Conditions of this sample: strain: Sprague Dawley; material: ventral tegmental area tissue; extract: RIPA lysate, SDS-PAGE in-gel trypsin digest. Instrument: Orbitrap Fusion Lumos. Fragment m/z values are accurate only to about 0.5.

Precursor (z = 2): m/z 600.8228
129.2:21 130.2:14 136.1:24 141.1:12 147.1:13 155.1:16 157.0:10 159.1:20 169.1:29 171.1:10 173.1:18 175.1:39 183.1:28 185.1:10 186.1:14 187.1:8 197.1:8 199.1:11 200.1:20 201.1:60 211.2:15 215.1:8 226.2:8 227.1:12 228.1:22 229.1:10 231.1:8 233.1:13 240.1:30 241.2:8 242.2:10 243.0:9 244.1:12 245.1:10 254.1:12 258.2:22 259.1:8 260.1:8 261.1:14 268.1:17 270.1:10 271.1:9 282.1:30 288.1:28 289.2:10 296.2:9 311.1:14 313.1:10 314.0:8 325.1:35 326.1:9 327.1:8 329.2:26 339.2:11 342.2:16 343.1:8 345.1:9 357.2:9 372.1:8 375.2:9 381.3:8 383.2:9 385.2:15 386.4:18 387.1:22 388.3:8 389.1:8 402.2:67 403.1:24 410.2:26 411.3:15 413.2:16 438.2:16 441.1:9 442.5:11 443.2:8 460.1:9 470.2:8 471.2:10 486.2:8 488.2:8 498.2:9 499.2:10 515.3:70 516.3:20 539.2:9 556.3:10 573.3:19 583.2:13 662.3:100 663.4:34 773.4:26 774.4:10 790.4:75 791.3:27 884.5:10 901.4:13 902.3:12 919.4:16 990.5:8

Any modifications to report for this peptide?
Yes, the peptide is modified: phosphorylation on T3.

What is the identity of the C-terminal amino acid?
Arginine, i.e. R.

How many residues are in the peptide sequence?
It contains 9 residues.

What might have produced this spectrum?
IDT[Phospho]YLKVLR
Posterior probability: 99%

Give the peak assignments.
| m/z | ion |
|---|---|
| 136.1 | Imm-Y |
| 157.0 | y1-H2O |
| 175.1 | y1 |
| 201.1 | a2 |
| 270.1 | y2-H2O |
| 288.1 | y2 |
| 387.1 | y3 |
| 410.2 | b3 |
| 515.3 | y4 |
| 516.3 | y4 iso1 |

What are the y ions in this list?
y1, y2, y3 and y4.

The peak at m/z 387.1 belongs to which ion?
m/z 387.1 is identified as y3, representing the last 3 residues (VLR), charge 1+.

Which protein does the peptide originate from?
Prolactin-3D1 (Prl3d1, P21702), residues 208 to 216 (shared; other genes: 1).